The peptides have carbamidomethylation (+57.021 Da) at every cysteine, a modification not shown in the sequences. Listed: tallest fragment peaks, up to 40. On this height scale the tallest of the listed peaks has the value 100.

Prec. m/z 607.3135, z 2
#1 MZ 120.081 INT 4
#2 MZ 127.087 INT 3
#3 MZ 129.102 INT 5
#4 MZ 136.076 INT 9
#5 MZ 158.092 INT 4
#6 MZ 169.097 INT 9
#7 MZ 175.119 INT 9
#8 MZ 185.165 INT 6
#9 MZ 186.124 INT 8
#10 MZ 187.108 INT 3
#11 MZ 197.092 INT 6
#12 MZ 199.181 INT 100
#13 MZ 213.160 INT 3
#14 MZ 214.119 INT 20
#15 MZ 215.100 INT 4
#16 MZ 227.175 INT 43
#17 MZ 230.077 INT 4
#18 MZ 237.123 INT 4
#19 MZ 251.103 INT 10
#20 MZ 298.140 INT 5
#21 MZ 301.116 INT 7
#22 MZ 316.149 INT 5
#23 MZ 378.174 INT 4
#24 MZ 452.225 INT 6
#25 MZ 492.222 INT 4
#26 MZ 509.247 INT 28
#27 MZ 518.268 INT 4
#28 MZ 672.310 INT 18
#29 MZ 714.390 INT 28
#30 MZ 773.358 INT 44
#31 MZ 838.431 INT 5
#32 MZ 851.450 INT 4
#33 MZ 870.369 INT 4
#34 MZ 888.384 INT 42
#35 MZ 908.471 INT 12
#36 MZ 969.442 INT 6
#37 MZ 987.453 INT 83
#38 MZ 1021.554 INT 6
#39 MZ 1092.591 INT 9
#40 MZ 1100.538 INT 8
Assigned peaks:
m/z 136.076: immonium Y
m/z 158.092: y1-NH3
m/z 175.119: y1
m/z 185.165: internal IV-CO
m/z 199.181: a2
m/z 213.160: internal IV
m/z 227.175: b2
m/z 298.140: internal VDT-H2O
m/z 316.149: internal VDT
m/z 378.174: y3-NH3
m/z 452.225: y4
m/z 492.222: y5-NH3
m/z 509.247: y5
m/z 672.310: y6
m/z 773.358: y7
m/z 870.369: y8-H2O
m/z 888.384: y8
m/z 969.442: y9-H2O
m/z 987.453: y9
m/z 1100.538: y10
First choice: IIVDTYGGYGR [secure]
Precursor mass error: -1.2 ppm
Intensity explained: 73%
Cleavages seen: 8 of 10
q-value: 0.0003
Residues whose order the peaks leave open: G8-G10

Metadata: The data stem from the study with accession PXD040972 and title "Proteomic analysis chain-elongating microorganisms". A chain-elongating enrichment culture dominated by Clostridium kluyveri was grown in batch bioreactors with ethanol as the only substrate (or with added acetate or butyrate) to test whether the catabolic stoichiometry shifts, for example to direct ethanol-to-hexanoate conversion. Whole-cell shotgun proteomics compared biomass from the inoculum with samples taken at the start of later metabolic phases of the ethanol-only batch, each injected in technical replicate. Sample details: organism: Clostridium kluyveri-dominated enrichment culture; material: cell pellet; medium: mineral medium. Protease used: trypsin. Setup: Q Exactive, HCD.